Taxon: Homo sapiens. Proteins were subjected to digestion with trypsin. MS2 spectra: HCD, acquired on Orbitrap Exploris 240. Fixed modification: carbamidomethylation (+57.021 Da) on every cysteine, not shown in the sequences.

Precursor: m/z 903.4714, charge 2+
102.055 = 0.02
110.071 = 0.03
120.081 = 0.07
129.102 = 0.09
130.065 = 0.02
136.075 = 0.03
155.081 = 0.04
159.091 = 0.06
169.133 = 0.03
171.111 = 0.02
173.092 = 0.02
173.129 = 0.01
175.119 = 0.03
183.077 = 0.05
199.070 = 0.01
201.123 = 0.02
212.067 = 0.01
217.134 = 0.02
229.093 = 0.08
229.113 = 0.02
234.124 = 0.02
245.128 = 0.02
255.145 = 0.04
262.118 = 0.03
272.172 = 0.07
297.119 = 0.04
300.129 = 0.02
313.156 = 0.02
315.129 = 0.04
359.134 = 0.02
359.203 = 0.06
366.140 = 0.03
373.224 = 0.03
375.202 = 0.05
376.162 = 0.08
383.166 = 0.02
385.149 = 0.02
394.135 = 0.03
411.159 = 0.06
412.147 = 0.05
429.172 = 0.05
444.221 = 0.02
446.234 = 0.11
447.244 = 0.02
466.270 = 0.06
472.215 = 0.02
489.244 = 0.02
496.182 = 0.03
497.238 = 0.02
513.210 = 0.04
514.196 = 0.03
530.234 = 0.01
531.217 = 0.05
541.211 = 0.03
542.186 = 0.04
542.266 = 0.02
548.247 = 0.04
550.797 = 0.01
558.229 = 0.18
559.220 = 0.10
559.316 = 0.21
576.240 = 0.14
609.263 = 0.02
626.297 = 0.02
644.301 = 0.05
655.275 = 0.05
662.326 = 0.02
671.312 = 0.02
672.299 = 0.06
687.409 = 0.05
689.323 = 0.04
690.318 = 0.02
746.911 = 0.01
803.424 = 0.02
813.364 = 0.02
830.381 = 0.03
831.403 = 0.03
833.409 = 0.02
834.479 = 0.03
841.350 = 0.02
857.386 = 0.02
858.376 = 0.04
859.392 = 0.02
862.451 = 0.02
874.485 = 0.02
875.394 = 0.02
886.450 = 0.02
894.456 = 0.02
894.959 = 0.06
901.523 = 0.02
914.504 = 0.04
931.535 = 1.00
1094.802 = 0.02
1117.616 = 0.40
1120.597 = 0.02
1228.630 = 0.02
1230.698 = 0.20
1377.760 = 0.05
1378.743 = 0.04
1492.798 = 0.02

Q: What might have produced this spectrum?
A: EANNFLWPFKLSSPR
Estimated probability: 99%

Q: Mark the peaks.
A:
175.119  y1
272.172  y2
359.203  y3
446.234  y4
559.316  y5
687.409  y6
834.479  y7
931.535  y8
466.270  y8^2+
1117.616  y9
1230.698  y10
1377.760  y11
803.424  y13^2+
315.129  b3
429.172  b4
576.240  b5
689.323  b6
875.394  b7
255.145  y2-NH3
914.504  y8-NH3
550.797  y9-NH3^2+
183.077  b2-H2O
297.119  b3-H2O
411.159  b4-H2O
412.147  b4-NH3
558.229  b5-H2O
559.220  b5-NH3
671.312  b6-H2O
672.299  b6-NH3
857.386  b7-H2O
858.376  b7-NH3
102.055  a1
173.092  a2
548.247  a5
894.456  precursor-H2O^2+
894.959  precursor-NH3^2+
173.129  internal LS-CO
201.123  internal LS
217.134  internal PF-CO
229.093  internal NN
234.124  internal NF-CO
245.128  internal PF
262.118  internal NF
300.129  internal ANN
373.224  internal PFK
375.202  internal NFL
376.162  internal NNF
489.244  internal NNFL
120.081  Imm-F
159.091  Imm-W

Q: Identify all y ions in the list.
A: y1, y2, y3, y4, y5, y6, y7, y8, y9, y10, y11 and y13.

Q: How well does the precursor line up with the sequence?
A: The mass error is +1.2 ppm, as the calculated m/z is 903.4703.

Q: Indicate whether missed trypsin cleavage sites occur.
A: 1, on the C-terminal side of K10.

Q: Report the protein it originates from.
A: Large ribosomal subunit protein uL30 (RPL7, P18124), residues 203 to 217.